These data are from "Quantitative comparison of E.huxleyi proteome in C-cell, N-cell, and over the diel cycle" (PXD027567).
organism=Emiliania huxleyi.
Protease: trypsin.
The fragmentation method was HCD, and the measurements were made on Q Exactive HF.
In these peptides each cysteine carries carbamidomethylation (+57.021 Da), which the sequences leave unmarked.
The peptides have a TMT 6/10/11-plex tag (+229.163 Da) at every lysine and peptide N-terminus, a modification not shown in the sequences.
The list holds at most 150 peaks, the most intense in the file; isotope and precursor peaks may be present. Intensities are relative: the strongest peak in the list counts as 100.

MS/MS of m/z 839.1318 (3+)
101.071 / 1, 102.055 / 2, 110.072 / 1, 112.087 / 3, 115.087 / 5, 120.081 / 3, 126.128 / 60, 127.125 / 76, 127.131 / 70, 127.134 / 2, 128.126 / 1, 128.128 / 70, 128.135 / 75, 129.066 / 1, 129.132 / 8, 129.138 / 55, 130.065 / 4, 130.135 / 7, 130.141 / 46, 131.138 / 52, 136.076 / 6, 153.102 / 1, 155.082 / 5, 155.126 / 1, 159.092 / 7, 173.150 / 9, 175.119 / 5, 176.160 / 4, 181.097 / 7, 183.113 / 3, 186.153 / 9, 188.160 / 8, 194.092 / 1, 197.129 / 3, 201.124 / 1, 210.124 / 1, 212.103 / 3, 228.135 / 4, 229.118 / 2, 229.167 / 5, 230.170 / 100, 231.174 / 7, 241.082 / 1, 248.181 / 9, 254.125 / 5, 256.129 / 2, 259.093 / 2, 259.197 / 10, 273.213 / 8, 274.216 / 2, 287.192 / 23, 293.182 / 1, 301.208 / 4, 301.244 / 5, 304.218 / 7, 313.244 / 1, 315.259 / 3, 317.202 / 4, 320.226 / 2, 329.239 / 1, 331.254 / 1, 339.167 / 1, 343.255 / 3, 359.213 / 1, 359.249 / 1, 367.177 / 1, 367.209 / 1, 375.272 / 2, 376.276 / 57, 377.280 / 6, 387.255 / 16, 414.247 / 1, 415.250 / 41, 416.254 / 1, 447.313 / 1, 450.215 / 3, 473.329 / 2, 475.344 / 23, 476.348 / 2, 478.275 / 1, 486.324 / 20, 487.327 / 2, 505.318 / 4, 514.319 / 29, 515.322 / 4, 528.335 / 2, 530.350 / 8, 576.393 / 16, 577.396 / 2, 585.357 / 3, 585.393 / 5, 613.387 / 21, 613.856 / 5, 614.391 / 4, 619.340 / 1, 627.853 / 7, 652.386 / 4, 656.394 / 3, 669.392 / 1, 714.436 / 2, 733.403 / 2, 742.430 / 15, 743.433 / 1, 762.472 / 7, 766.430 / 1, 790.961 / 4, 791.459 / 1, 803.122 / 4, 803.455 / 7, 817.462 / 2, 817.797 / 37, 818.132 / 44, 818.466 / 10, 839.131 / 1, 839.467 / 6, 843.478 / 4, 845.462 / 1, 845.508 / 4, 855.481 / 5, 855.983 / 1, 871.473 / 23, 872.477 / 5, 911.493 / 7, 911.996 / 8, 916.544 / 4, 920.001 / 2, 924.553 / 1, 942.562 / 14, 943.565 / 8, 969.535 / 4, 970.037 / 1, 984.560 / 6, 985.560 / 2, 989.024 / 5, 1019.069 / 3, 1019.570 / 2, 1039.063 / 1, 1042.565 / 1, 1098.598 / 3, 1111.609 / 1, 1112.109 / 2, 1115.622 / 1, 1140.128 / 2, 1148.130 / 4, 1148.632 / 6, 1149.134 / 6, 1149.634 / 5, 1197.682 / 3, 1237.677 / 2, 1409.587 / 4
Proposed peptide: GQVVEEINRPGTPM(ox)WTVK
ID confidence: 98%
Mods: oxidation on M14; Theoretical neutral mass: 2514.3670 Da; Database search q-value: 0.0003; Species: Emiliania huxleyi; Residues whose order the peaks leave open: P10-M14
Ion assignments: 101.071 is Q immonium; 102.055 is E immonium; 112.087 is R-NH3 immonium; 126.128 is reporter ion; 127.125 is reporter ion; 127.131 is reporter ion; 127.134 is reporter ion; 128.126 is reporter ion; 128.128 is reporter ion; 128.135 is reporter ion; 129.132 is reporter ion; 129.138 is reporter ion; 130.135 is reporter ion; 130.141 is reporter ion; 131.138 is reporter ion; 155.082 is int(PG); 159.092 is W immonium; 183.113 is int(TV-H2O); 201.124 is int(TV); 228.135 is int(QV); 229.118 is int(VE); 230.170 is tag ion; 231.174 is tag ion M+1; 241.082 is int(EE-H2O); 256.129 is int(PGT); 259.093 is int(EE); 259.197 is a1; 287.192 is b1; 359.249 is y1-NH3; 376.276 is y1; 377.280 is y1 M+1; 387.255 is a2; 415.250 is b2; 416.254 is b2 M+1; 475.344 is y2; 476.348 is y2 M+1; 486.324 is a3; 487.327 is a3 M+1; 514.319 is b3; 515.322 is b3 M+1; 576.393 is y3; 577.396 is y3 M+1; 585.393 is a4; 613.387 is b4; 614.391 is b4 M+1; 619.340 is b9-NH3^2+; 627.853 is b9^2+; 714.436 is a5; 742.430 is b5; 743.433 is b5 M+1; 762.472 is y4; 817.797 is precursor-CH4SO^3+; 818.132 is precursor-CH4SO^3+ M+1; 818.466 is precursor-CH4SO^3+ M+2; 839.131 is precursor^3+; 843.478 is a6; 845.508 is y5-CH4SO; 871.473 is b6; 872.477 is b6 M+1; 942.562 is y6-CH4SO; 943.565 is y6-CH4SO M+1; 984.560 is b7; 985.560 is b7 M+1; 1042.565 is y16-NH3^2+; 1098.598 is b8; 1197.682 is y9-CH4SO; 1237.677 is b9-NH3